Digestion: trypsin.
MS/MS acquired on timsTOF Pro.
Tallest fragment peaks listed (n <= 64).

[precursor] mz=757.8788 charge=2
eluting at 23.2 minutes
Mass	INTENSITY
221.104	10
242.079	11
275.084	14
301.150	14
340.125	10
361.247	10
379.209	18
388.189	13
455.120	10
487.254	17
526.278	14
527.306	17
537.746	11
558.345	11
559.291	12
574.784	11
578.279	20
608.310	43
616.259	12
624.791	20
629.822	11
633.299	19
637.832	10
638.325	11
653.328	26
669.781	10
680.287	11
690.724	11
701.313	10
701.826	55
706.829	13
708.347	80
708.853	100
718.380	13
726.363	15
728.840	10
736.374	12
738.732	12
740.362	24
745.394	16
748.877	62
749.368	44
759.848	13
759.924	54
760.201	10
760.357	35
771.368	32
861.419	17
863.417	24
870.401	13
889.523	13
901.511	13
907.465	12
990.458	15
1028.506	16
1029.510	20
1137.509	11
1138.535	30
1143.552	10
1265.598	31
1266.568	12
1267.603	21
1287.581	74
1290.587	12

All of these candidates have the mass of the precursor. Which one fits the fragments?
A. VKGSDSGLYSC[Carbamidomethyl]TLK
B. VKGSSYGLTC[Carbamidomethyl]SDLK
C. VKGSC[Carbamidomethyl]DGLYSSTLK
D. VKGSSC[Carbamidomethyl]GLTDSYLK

A

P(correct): 99%
What each peak is: y3 361.247; y5 608.310; y6 771.368; y9 1028.506; y10 1143.552; y12 1287.581; y13^2 708.347; b5 487.254; b9 907.465; b11-NH3 1137.509; parent-H2O^2 748.877; parent-NH3^2 749.368; y13^2 13C 708.853; y9 13C 1029.510
Another precursor seems to contribute: LHQFEAHSDYIR, 2+, precursor 758.37. Ions: b3 379.209; b4 526.278; y5 653.328; b6 726.363; b7 863.417; y10 1265.598